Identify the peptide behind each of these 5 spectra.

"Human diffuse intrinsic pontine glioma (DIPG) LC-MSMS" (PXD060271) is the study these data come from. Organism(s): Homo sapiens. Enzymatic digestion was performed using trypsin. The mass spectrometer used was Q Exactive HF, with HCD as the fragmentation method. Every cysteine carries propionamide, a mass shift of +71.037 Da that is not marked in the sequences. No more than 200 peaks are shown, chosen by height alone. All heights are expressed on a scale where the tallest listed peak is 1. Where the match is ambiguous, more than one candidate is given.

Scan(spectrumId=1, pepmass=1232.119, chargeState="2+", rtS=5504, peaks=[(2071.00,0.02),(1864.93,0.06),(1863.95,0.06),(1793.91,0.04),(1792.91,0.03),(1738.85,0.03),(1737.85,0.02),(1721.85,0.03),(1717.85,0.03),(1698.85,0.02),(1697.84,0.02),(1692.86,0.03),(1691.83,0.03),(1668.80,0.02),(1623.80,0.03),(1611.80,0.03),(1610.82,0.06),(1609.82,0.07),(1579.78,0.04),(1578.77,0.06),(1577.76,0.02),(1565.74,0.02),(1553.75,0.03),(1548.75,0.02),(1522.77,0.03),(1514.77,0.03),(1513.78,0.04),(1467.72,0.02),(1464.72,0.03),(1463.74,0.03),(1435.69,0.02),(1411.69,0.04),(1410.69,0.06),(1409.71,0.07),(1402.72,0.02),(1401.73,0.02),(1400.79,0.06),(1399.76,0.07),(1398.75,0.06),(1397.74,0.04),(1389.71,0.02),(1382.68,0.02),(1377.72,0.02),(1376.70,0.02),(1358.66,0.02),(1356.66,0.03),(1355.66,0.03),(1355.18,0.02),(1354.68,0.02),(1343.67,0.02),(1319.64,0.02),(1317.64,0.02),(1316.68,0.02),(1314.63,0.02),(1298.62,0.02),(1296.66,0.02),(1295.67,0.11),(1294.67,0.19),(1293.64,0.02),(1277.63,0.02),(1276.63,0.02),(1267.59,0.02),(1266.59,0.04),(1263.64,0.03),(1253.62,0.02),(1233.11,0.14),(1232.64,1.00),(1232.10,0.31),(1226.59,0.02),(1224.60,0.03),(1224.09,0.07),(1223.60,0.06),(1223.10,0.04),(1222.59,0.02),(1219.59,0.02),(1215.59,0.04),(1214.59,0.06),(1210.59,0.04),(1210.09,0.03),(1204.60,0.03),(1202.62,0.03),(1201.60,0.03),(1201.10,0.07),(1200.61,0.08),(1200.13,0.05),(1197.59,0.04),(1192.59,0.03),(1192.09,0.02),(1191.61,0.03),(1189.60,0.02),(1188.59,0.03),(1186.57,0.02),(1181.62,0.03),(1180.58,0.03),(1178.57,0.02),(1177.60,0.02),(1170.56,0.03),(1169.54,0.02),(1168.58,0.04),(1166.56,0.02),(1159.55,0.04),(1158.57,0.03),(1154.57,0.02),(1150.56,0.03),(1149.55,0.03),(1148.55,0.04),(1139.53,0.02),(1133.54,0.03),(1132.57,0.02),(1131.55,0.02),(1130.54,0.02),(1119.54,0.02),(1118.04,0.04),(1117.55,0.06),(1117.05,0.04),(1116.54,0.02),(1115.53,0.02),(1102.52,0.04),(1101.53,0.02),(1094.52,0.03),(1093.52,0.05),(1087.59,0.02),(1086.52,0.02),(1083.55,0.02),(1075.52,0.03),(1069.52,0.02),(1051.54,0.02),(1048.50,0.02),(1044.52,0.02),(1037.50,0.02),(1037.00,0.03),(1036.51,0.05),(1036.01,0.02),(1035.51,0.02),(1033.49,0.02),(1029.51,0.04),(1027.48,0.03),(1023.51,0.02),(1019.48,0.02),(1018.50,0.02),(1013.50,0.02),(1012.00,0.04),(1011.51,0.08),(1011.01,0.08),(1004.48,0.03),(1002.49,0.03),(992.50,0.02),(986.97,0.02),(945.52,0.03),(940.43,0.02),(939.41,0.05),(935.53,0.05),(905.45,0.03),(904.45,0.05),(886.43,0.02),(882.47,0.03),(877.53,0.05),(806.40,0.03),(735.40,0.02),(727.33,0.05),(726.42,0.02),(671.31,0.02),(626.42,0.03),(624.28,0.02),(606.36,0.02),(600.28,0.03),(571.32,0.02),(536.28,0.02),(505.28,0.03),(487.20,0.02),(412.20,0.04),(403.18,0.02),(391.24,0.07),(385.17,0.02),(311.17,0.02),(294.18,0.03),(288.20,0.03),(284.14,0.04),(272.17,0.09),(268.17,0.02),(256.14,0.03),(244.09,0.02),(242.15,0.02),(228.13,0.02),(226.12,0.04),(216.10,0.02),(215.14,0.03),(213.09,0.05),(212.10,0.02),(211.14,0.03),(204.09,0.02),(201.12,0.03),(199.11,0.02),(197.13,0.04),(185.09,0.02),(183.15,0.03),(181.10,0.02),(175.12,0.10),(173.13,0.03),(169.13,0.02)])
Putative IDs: {"M[+15.9949]PNQIATLDFNDTFLSIEHLK": "90%"}
Matched intensity: 15%
Marked peaks: 726.42 y6, 1087.59 y9, 1202.62 y10, 1316.68 y11, 1463.74 y12, 1578.77 y13, 1691.83 y14, 1792.91 y15, 1863.95 y16, 487.20 b4, 600.28 b5, 671.31 b6, 1102.52 b19^2, 1044.52 y18-NH3^2, 1101.53 y19-NH3^2, 181.10 b2-CH4SO, 536.28 b5-CH4SO, 1083.55 b10-CH4SO, 1130.54 b10-NH3, 1197.59 b11-CH4SO, 1093.52 b19-H2O^2, 1150.56 b20-NH3^2, 1223.10 parent-H2O^2, 1232.10 parent^2, 1223.60 parent-H2O^2 13C, 1224.09 parent-H2O^2 13C2, 1579.78 y13 13C, 1793.91 y15 13C

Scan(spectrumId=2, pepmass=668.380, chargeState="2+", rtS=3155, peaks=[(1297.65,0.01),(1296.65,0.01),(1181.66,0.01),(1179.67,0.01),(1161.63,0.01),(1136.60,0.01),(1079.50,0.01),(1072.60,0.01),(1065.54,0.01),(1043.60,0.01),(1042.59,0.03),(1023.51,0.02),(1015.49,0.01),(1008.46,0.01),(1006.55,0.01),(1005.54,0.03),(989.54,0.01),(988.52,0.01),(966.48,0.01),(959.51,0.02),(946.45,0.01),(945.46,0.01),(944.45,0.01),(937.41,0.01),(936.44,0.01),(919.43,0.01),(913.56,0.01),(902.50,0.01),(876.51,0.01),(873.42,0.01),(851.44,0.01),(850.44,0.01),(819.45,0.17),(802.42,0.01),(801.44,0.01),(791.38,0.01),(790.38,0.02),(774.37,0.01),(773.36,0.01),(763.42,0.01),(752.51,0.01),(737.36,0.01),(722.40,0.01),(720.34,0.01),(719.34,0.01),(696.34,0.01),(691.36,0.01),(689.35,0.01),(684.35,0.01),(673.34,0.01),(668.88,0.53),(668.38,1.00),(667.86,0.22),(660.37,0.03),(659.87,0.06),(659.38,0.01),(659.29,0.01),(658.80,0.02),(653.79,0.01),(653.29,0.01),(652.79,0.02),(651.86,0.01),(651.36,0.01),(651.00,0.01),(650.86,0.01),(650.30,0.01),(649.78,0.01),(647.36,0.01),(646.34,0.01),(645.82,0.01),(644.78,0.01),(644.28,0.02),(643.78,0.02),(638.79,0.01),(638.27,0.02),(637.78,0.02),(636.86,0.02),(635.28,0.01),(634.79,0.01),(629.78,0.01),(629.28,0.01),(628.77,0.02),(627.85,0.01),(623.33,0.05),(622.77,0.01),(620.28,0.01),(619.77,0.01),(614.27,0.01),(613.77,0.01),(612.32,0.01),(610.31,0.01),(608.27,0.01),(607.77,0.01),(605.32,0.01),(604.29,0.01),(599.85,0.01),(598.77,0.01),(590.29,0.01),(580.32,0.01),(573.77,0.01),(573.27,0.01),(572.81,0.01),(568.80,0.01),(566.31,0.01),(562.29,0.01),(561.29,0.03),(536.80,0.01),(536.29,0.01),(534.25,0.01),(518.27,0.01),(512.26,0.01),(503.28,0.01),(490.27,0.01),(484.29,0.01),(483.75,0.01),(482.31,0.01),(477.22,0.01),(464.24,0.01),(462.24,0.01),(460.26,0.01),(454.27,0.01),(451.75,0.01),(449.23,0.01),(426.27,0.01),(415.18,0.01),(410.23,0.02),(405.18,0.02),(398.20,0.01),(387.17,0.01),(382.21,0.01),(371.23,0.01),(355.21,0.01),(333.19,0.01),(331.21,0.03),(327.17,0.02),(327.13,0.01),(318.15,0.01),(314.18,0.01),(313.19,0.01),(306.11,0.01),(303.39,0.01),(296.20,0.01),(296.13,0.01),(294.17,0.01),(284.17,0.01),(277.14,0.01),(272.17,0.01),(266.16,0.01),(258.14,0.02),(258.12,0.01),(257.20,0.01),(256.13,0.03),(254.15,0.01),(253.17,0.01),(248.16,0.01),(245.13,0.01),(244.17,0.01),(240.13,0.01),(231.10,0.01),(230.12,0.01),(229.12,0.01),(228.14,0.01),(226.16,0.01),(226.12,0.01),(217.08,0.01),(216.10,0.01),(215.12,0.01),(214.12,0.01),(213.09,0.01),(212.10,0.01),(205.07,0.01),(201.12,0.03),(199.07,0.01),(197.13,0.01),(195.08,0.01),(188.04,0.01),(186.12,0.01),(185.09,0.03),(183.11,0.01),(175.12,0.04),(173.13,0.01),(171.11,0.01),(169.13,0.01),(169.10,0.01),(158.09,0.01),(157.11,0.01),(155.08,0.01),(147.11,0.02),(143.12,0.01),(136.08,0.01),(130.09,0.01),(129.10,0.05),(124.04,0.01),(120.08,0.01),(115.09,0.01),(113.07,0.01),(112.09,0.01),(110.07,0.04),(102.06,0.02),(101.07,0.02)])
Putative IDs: {"HREQLVIEVGR": "99%"}
Matched intensity: 51%
Marked peaks: 175.12 y1, 331.21 y3, 460.26 y4, 913.56 y8, 1042.59 y9, 599.85 y10^2, 294.17 b2, 763.42 b6, 382.21 b6^2, 876.51 b7, 1005.54 b8, 503.28 b8^2, 1161.63 b10, 157.11 y1-H2O, 158.09 y1-NH3, 215.12 y2-NH3, 314.18 y3-NH3, 1181.66 y10-NH3, 277.14 b2-NH3, 534.25 b4-NH3, 646.34 b5-H2O, 988.52 b8-NH3, 572.81 b10-NH3^2, 659.38 parent-H2O^2, 659.87 parent-NH3^2, 668.38 parent^2, 101.07 imm Q, 102.06 imm E, 110.07 imm H, 112.09 imm R-NH3, 660.37 parent-NH3^2 13C, 668.88 parent^2 13C, 1006.55 b8 13C, 1043.60 y9 13C

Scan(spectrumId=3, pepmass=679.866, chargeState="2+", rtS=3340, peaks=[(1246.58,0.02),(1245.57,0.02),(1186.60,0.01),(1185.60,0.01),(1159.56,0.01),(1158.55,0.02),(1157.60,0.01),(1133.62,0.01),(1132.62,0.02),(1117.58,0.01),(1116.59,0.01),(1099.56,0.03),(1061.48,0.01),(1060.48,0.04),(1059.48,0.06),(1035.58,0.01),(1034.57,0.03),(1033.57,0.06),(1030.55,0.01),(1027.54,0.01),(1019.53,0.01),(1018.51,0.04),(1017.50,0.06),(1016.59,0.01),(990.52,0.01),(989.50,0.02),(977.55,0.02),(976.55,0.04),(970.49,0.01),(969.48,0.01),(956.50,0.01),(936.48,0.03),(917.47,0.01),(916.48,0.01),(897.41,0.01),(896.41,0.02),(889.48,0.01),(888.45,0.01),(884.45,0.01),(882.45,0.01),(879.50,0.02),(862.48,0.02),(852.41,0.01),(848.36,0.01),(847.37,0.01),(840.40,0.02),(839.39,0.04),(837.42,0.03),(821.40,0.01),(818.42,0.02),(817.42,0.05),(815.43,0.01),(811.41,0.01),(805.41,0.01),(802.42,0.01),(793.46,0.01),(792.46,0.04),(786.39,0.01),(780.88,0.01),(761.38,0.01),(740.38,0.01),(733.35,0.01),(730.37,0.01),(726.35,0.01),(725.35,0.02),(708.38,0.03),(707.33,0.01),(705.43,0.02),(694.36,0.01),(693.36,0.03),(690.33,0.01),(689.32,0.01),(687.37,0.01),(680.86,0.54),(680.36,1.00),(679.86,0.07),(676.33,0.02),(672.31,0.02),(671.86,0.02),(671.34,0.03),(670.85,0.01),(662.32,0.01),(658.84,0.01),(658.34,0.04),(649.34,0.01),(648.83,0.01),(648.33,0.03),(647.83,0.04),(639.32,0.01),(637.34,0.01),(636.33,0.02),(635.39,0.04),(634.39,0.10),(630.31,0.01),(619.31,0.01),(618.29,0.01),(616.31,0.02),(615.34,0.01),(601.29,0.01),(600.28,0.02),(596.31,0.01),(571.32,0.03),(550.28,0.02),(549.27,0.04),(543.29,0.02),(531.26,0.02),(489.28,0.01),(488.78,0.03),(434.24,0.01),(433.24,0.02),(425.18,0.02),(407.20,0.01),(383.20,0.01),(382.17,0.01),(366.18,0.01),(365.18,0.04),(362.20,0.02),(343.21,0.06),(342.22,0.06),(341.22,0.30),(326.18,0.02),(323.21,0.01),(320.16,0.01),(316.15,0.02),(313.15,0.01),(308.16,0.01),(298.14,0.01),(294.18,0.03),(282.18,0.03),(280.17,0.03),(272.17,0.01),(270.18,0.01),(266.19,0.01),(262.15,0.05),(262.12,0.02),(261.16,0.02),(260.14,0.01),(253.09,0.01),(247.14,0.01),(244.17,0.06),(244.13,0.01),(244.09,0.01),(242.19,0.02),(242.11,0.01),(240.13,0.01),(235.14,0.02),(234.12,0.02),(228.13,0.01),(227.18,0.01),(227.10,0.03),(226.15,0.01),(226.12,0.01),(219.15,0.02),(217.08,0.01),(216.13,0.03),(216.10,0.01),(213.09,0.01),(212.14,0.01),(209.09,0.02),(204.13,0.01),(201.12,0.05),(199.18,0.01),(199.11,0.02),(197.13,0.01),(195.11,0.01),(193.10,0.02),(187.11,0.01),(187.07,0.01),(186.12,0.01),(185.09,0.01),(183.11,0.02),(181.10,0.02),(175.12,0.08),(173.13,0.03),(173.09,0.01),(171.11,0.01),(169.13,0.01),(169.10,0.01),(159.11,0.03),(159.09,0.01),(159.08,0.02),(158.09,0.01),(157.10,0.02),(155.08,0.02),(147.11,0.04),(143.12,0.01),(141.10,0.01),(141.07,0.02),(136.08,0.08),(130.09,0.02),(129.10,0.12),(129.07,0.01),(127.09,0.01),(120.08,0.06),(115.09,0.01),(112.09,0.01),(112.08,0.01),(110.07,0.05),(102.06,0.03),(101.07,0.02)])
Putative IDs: {"EPVGPSSAPPVPPK": "90%"}
Matched intensity: 24%
Marked peaks: 147.11 y1, 244.17 y2, 341.22 y3, 634.39 y6, 705.43 y7, 792.46 y8, 879.50 y9, 976.55 y10, 488.78 y10^2, 1033.57 y11, 1132.62 y12, 615.34 y13^2, 227.10 b2, 383.20 b4, 725.35 b8, 129.10 y1-H2O, 130.09 y1-NH3, 226.15 y2-H2O, 323.21 y3-H2O, 209.09 b2-H2O, 308.16 b3-H2O, 365.18 b4-H2O, 549.27 b6-H2O, 707.33 b8-H2O, 102.06 a1, 199.11 a2, 242.11 int. GPS, 294.18 int. PPV, 342.22 y3 13C, 366.18 b4-H2O 13C, 489.28 y10^2 13C, 550.28 b6-H2O 13C, 635.39 y6 13C, 726.35 b8 13C, 793.46 y8 13C, 977.55 y10 13C, 1034.57 y11 13C, 1035.58 y11 13C2, 1133.62 y12 13C

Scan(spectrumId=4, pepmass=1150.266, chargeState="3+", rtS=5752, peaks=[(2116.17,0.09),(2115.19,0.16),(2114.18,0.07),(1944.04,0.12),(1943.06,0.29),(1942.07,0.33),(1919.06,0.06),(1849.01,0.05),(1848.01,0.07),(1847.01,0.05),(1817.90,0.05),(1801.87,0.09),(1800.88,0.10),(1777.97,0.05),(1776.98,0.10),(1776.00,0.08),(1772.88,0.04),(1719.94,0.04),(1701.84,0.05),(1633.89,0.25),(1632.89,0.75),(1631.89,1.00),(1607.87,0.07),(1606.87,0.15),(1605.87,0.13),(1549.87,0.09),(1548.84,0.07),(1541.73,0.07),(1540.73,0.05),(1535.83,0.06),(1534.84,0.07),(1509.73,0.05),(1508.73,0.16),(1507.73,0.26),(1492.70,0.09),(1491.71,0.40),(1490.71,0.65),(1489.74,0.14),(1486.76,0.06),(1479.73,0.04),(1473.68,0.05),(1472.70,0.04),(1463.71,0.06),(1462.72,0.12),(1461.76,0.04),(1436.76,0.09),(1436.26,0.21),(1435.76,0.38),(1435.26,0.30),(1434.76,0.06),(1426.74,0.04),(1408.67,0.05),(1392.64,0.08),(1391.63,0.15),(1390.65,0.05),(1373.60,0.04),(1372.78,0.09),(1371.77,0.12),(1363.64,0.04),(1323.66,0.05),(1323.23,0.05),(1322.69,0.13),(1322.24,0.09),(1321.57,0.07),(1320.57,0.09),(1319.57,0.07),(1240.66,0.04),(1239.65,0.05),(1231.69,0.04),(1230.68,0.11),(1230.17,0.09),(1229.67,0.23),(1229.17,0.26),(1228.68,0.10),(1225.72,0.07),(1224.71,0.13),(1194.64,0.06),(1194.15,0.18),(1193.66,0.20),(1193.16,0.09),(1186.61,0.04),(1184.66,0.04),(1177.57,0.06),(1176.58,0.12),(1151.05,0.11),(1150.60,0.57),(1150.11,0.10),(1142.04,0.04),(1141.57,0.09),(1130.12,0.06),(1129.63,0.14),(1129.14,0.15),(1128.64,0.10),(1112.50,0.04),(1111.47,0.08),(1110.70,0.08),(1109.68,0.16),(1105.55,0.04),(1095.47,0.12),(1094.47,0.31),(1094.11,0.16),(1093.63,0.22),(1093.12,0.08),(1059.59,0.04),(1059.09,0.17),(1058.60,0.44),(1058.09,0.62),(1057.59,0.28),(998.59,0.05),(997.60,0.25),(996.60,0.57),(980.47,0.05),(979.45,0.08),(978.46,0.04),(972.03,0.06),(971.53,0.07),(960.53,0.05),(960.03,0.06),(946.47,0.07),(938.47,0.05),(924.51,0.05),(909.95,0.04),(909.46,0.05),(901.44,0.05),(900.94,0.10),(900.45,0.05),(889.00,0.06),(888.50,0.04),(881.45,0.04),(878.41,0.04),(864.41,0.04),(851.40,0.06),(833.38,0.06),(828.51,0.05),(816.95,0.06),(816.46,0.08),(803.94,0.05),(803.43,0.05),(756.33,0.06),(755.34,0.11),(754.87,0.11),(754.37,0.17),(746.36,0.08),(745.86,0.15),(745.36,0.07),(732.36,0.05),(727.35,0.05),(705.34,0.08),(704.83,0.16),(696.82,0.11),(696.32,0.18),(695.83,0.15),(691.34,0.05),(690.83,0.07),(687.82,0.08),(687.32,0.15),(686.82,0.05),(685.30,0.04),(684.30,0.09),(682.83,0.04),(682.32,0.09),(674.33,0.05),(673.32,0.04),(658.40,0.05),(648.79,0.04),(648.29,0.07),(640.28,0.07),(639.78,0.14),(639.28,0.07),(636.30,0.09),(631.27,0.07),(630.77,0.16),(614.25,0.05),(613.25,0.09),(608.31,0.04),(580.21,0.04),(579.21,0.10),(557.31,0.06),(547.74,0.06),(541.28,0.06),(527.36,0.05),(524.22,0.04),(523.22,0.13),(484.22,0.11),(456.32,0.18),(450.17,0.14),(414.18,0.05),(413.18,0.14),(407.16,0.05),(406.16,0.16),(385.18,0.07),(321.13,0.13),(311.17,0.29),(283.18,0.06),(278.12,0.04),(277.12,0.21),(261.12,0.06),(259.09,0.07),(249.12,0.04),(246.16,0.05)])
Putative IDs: {"QGPPHINHDDPSLVPNVPYFDLPAGLMAPLVK": "90%"}
Matched intensity: 45%
Marked peaks: 456.32 y4, 527.36 y5, 658.40 y6, 828.51 y8, 996.60 y10, 1109.68 y11, 1224.71 y12, 1371.77 y13, 1534.84 y14, 1631.89 y15, 816.46 y15^2, 1942.07 y18, 971.53 y18^2, 881.45 b8, 648.29 b12^2, 1408.67 b13, 704.83 b13^2, 1507.73 b14, 754.37 b14^2, 1817.90 b17, 909.46 b17^2, 727.35 b7-NH3, 864.41 b8-NH3, 978.46 b9-H2O, 979.45 b9-NH3, 1094.47 b10-NH3, 547.74 b10-NH3^2, 639.78 b12-NH3^2, 1390.65 b13-H2O, 1391.63 b13-NH3, 695.83 b13-H2O^2, 696.32 b13-NH3^2, 1489.74 b14-H2O, 1490.71 b14-NH3, 745.36 b14-H2O^2, 745.86 b14-NH3^2, 851.40 b16-NH3^2, 1800.88 b17-NH3, 900.45 b17-H2O^2, 900.94 b17-NH3^2, 1479.73 a14, 261.12 int. PY, 311.17 int. VPN, 523.22 int. PYFD, 636.30 int. PYFDL, 524.22 int. PYFD 13C, 648.79 b12^2 13C, 696.82 b13-NH3^2 13C, 705.34 b13^2 13C, 746.36 b14-NH3^2 13C, 754.87 b14^2 13C, 901.44 b17-NH3^2 13C, 909.95 b17^2 13C, 972.03 y18^2 13C, 997.60 y10 13C, 998.59 y10 13C2, 1095.47 b10-NH3 13C, 1225.72 y12 13C, 1372.78 y13 13C, 1392.64 b13-NH3 13C, 1491.71 b14-NH3 13C, 1492.70 b14-NH3 13C2, 1508.73 b14 13C, 1509.73 b14 13C2, 1535.83 y14 13C, 1632.89 y15 13C, 1633.89 y15 13C2, 1801.87 b17-NH3 13C, 1943.06 y18 13C, 1944.04 y18 13C2

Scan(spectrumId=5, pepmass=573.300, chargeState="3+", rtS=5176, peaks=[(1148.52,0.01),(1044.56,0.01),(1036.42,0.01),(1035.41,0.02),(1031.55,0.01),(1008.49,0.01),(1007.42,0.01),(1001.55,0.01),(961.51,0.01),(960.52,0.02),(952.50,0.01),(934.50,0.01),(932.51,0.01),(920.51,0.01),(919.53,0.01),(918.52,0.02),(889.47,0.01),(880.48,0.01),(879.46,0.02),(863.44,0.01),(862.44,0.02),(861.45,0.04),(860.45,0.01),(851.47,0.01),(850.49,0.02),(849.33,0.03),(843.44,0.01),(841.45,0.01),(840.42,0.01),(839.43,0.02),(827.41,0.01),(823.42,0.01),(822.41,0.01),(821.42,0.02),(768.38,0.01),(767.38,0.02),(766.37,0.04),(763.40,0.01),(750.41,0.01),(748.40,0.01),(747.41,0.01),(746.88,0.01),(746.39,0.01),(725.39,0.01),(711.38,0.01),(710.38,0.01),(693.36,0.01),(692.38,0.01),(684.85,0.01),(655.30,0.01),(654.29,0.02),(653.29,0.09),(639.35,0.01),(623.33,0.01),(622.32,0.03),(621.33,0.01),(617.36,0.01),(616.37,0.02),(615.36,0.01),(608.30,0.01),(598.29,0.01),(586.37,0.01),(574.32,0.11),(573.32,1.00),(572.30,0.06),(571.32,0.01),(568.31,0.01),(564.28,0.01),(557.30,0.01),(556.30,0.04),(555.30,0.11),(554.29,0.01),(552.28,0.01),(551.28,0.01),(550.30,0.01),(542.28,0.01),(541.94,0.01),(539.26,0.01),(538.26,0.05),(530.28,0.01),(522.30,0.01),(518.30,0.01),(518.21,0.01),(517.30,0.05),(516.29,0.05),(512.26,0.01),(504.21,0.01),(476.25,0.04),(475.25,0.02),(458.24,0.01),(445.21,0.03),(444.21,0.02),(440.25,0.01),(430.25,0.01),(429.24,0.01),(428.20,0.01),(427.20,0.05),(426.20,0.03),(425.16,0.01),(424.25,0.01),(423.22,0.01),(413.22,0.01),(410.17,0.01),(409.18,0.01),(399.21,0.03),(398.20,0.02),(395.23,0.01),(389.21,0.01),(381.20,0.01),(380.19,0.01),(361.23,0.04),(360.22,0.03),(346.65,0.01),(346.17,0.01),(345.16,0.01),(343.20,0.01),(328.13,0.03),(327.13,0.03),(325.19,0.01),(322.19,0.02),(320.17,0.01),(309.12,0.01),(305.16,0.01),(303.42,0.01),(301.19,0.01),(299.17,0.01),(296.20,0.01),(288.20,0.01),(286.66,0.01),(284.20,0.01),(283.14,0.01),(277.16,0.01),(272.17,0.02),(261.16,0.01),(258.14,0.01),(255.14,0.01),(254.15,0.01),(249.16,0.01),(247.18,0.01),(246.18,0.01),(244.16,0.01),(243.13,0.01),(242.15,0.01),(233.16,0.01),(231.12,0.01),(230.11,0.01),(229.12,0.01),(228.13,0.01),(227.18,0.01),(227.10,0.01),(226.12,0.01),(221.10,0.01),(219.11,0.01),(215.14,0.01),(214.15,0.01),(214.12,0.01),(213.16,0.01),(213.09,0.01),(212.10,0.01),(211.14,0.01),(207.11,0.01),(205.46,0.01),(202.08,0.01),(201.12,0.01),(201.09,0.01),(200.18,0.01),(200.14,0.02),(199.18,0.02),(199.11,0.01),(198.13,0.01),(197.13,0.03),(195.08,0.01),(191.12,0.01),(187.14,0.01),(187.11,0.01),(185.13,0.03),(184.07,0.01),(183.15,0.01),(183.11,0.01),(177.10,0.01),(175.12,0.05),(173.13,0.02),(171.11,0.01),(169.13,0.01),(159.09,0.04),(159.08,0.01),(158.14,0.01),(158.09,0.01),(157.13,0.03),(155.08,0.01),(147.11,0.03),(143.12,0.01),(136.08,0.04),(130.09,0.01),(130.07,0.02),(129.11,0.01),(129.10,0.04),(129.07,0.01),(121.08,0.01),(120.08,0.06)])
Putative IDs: {"QPTLQAAELIDSEFR": "99%"}
Matched intensity: 17%
Marked peaks: 175.12 y1, 322.19 y2, 538.26 y4, 653.29 y5, 766.37 y6, 879.46 y7, 1008.49 y8, 746.88 y13^2, 226.12 b2, 440.25 b4, 568.31 b5, 639.35 b6, 710.38 b7, 839.43 b8, 952.50 b9, 158.09 y1-NH3, 305.16 y2-NH3, 861.45 y7-H2O, 423.22 b4-NH3, 550.30 b5-H2O, 551.28 b5-NH3, 621.33 b6-H2O, 622.32 b6-NH3, 692.38 b7-H2O, 693.36 b7-NH3, 821.42 b8-H2O, 934.50 b9-H2O, 299.17 a3, 325.19 int. TLQ-H2O, 343.20 int. TLQ, 120.08 imm F, 129.11 imm R, 121.08 imm F 13C, 539.26 y4 13C, 623.33 b6-NH3 13C, 654.29 y5 13C, 655.30 y5 13C2, 711.38 b7 13C